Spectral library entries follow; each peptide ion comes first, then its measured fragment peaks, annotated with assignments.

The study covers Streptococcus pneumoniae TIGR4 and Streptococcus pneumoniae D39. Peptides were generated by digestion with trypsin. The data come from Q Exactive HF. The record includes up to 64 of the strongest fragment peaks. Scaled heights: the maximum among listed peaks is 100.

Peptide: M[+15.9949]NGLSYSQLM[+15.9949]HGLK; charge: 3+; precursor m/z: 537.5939
	129.102 <33> (y1-H2O)
	130.086 <33> (y1-NH3)
	131.081 <14>
	136.076 <100> (imm Y)
	143.118 <24>
	147.113 <37> (y1)
	153.065 <16>
	171.112 <15>
	172.070 <13>
	181.060 <26>
	195.084 <14>
	198.086 <13> (b2-CH4SO)
	216.100 <16>
	217.091 <57>
	223.118 <87>
	238.082 <16>
	245.113 <13>
	251.104 <22>
	262.086 <30> (b2)
	278.122 <11>
	295.141 <30>
	302.078 <10> (b3-NH3)
	308.172 <11> (int(HGL))
	317.217 <31> (y3)
	319.108 <17> (b3)
	323.168 <16>
	363.216 <12>
	420.193 <17>
	438.732 <12>
	454.275 <43> (y4)
	465.246 <21> (y8²⁺)
	581.315 <11>
	590.303 <13> (y10²⁺)
	590.792 <14>
	601.297 <38>
	602.318 <28>
	650.398 <42> (y6-CH4SO)
	714.402 <24> (y6)
	715.383 <12>
	717.361 <13>
	761.448 <14>
	830.430 <18>
	865.476 <38>
	929.468 <25>
	930.458 <18>
Chance of being right: 0.99

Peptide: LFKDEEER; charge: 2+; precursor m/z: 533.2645
	74.061 <7>
	78.413 <5>
	84.077 <47>
	86.097 <48> (imm L/I)
	100.075 <9>
	102.074 <5>
	113.071 <6>
	120.081 <46> (imm F)
	129.102 <100>
	130.085 <10>
	141.091 <42>
	147.113 <29>
	157.097 <18>
	158.094 <5> (y1-NH3)
	167.083 <9>
	169.111 <73>
	173.128 <8>
	175.118 <22> (y1)
	185.092 <35>
	187.109 <11>
	196.109 <10>
	197.129 <21>
	215.103 <8>
	218.151 <10>
	222.123 <7>
	224.101 <6>
	233.164 <35> (a2)
	239.096 <9>
	240.138 <8>
	242.114 <6>
	248.156 <7>
	258.146 <11>
	268.172 <8>
	276.173 <7>
	286.143 <15>
	295.177 <13>
	304.162 <16> (y2)
	307.142 <10>
	317.222 <6>
	364.117 <6>
	394.169 <6>
	394.676 <13> (y6-NH3²⁺)
	403.191 <27> (y6²⁺)
	432.240 <9>
	433.207 <6> (y3)
	463.182 <7>
	471.253 <9>
	476.723 <15> (y7²⁺)
	481.212 <14>
	516.241 <9>
	562.251 <28> (y4)
	616.326 <17>
	677.274 <54> (y5)
	678.268 <13>
	680.323 <21>
	683.263 <17>
	683.523 <6>
	796.344 <22>
	805.358 <24> (y6)
	952.422 <7> (y7)
	1020.714 <7>
Chance of being right: 0.99

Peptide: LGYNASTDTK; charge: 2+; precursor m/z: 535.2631
	74.061 <6> (imm T)
	84.081 <44> (imm K-NH3)
	86.097 <87> (imm L/I)
	87.064 <33>
	88.051 <11>
	95.807 <5>
	102.757 <5>
	110.072 <29>
	112.089 <13>
	114.057 <6>
	115.050 <39>
	116.083 <11>
	128.083 <7>
	129.102 <46> (y1-H2O)
	130.086 <8> (y1-NH3)
	136.076 <100> (imm Y)
	137.081 <11> (imm Y 13C)
	141.104 <5>
	144.068 <6>
	147.114 <24> (y1)
	149.046 <8>
	152.070 <36>
	158.093 <16>
	166.052 <12>
	167.661 <6>
	168.065 <8>
	171.100 <18>
	175.119 <50>
	178.052 <7>
	181.065 <7>
	185.102 <18>
	189.088 <13>
	193.097 <11>
	221.090 <7>
	221.392 <6>
	223.062 <8>
	232.141 <43>
	242.150 <19>
	244.168 <15>
	248.161 <22> (y2)
	278.115 <10>
	281.051 <13>
	294.111 <7>
	299.062 <40>
	303.140 <8> (y6-NH3²⁺)
	335.155 <7>
	344.979 <7>
	351.199 <7>
	352.177 <8>
	357.151 <6>
	363.186 <6> (y3)
	369.199 <48>
	415.039 <13>
	464.232 <9> (y4)
	499.232 <6>
	511.180 <6>
	516.249 <6>
	531.286 <9>
	551.262 <15> (y5)
	622.307 <13> (y6)
	736.344 <7> (y7)
	956.453 <8>
Chance of being right: 0.99